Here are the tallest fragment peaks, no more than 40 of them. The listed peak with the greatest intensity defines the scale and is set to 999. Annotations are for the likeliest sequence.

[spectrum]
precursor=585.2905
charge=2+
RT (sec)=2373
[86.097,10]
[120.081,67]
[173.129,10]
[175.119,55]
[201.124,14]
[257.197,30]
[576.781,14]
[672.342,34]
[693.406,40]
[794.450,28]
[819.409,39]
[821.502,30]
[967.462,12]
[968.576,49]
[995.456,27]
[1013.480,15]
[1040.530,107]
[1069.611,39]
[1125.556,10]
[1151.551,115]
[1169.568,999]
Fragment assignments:
- y1 +R, 175.119
- y8, 1040.530
- b8, 995.456
- y5-NH3, 672.342
- y6-NH3, 819.409
- a8, 967.462
- parent-NH3^2, 576.781
- parent, 1169.568
- imm. F, 120.081
First choice: EGFFTRQER
Est. probability: 90%
PTMs: none | Elemental formula: C51H76N16O16 | Calculated mass: 1168.5625 Da | Share of listed intensity explained: 78% | Cleavages seen: 2 of 8 | Protein: Sodium/potassium/calcium exchanger 5 (SLC24A5, Q71RS6) | Residues: 56-64 | Protein's organism: Homo sapiens | Observed mass: 1168.566 Da

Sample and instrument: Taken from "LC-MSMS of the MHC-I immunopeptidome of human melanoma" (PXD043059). Sample organism: Homo sapiens. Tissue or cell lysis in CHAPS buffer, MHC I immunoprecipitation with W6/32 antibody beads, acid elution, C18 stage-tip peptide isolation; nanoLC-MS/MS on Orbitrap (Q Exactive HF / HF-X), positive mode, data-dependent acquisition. Sample details: extract: MHC class I immunoprecipitated peptides. The peptides under study were measured in the absence of a protease digestion step.